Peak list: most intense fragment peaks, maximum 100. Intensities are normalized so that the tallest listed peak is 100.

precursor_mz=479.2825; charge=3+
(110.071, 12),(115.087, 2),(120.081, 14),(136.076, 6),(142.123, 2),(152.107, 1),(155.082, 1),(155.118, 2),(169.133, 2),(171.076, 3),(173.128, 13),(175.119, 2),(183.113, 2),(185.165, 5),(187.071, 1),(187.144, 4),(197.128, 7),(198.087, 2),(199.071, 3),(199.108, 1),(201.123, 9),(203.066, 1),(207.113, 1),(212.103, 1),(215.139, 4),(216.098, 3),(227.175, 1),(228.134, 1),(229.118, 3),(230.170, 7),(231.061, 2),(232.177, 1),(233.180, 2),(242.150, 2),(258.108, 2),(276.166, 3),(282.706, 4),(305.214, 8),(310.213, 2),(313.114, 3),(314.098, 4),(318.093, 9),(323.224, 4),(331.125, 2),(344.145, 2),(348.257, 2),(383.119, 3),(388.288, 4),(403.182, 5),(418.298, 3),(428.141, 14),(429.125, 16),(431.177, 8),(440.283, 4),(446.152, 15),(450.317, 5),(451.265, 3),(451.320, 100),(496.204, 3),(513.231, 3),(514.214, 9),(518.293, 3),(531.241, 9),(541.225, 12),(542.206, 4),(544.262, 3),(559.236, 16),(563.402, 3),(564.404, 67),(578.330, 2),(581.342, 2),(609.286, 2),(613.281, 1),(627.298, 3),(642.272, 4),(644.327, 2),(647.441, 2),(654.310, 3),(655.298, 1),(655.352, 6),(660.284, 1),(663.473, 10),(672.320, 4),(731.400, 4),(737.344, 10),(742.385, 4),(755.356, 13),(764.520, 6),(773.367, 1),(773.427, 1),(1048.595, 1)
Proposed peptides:
* QSDDILTVLK[TMTpro], probability 99%
Modifications: a TMTpro tag on K10
Formula: C57[13C]7H111N13[15N]2O21
Theoretical neutral mass: 1434.8254 Da
Mass error: +0.2 ppm
Intensity explained: 69%
Backbone bonds with an ion: 8 of 9
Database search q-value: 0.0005
Measured neutral mass: 1434.826 Da
Identified fragments: 173.128 = TV-CO internal, 183.113 = TV-H2O internal, 187.144 = LT-CO internal, 197.128 = LT-H2O internal, 198.087 = b2-H2O, 199.071 = b2-NH3, 201.123 = TV internal, 203.066 = SD internal, 215.139 = LT internal, 216.098 = b2, 227.175 = IL internal, 229.118 = DI internal, 231.061 = DD internal, 282.706 = y2++, 305.214 = cleaved tag, 313.114 = b3-H2O, 314.098 = b3-NH3, 318.093 = SDD internal, 331.125 = b3, 344.145 = DDI internal, 428.141 = b4-H2O, 429.125 = b4-NH3, 431.177 = SDDI internal, 446.152 = b4, 451.320 = y1, 531.241 = a5, 541.225 = b5-H2O, 542.206 = b5-NH3, 559.236 = b5, 564.404 = y2, 644.327 = a6, 654.310 = b6-H2O, 655.298 = b6-NH3, 663.473 = y3, 672.320 = b6, 755.356 = b7-H2O, 764.520 = y4, 773.367 = b7

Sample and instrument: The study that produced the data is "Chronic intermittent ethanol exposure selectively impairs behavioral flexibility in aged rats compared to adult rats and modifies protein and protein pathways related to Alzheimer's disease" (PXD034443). The sample under study is from Rattus norvegicus. The digesting enzyme was trypsin. Mass spectrometer: Q Exactive HF.